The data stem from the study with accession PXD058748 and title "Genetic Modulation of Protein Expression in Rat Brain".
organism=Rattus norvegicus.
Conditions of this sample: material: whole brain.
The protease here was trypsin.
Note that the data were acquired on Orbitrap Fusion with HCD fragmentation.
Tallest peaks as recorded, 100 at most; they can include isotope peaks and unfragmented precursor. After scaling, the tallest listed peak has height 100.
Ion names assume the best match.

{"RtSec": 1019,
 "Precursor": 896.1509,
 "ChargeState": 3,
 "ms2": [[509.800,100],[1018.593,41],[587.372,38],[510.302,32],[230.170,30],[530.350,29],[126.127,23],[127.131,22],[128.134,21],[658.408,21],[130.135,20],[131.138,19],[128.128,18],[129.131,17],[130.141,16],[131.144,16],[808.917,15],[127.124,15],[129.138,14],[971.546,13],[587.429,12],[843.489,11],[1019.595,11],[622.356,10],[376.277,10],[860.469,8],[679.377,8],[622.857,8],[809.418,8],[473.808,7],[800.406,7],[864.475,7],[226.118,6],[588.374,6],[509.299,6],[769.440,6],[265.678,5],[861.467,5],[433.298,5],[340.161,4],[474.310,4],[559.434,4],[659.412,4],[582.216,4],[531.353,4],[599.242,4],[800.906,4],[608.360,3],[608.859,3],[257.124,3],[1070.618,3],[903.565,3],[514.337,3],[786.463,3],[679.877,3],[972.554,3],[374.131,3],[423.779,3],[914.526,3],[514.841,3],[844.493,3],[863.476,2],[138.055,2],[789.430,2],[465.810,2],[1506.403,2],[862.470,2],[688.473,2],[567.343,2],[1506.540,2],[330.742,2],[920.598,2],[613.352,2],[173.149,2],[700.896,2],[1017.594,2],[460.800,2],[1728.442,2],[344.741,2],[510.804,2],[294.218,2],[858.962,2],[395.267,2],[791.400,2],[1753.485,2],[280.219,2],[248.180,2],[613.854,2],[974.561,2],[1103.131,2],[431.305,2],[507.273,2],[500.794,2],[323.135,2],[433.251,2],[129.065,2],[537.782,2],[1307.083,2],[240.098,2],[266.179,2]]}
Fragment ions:
126.127 → tag reporter
127.124 → tag reporter
127.131 → tag reporter
128.128 → tag reporter
128.134 → tag reporter
129.065 → GA internal
129.131 → tag reporter
129.138 → tag reporter
130.135 → tag reporter
130.141 → tag reporter
131.138 → tag reporter
131.144 → tag reporter
226.118 → PQ internal
230.170 → tag ion
257.124 → AGQ internal
265.678 → y3²⁺
266.179 → y3²⁺+i
294.218 → b1²⁺
340.161 → PQN internal
344.741 → b2²⁺
374.131 → NSGD internal
376.277 → y1
395.267 → b3²⁺
423.779 → b4²⁺
433.298 → y2
500.794 → b6-H2O²⁺
509.800 → b6²⁺
510.302 → b6²⁺+i
510.804 → b6²⁺+2i
530.350 → y3
531.353 → y3+i
559.434 → a1
587.372 → y4
587.429 → b1
588.374 → y4+i
599.242 → PQNSGD internal
613.352 → b8-H2O²⁺
613.854 → b8-H2O²⁺+i
622.356 → b8²⁺
622.857 → b8²⁺+i
658.408 → y5
659.412 → y5+i
679.377 → b9²⁺
679.877 → b9²⁺+i
688.473 → b2
769.440 → y6-NH3
786.463 → y6
800.406 → b12-NH3²⁺
800.906 → b12-NH3²⁺+i
808.917 → b12²⁺
809.418 → b12²⁺+i
843.489 → y7
844.493 → y7+i
903.565 → b5
914.526 → y8
971.546 → y9
972.554 → y9+i
1018.593 → b6
1019.595 → b6+i
1070.618 → y10
Interpretation: (+229.16)-K(+229.16)TTGGDPQNSGDVGAGQAGPGK(+229.16) [secure, 99%]
PTMs: a TMT 6/10/11-plex tag on the N-terminus, a TMT 6/10/11-plex tag on K1 and a TMT 6/10/11-plex tag on K22 | Elemental formula: C104[13C]12H191N30[15N]3O39 | Mass error: +0.7 ppm | Backbone bonds with an ion: 18 of 21 | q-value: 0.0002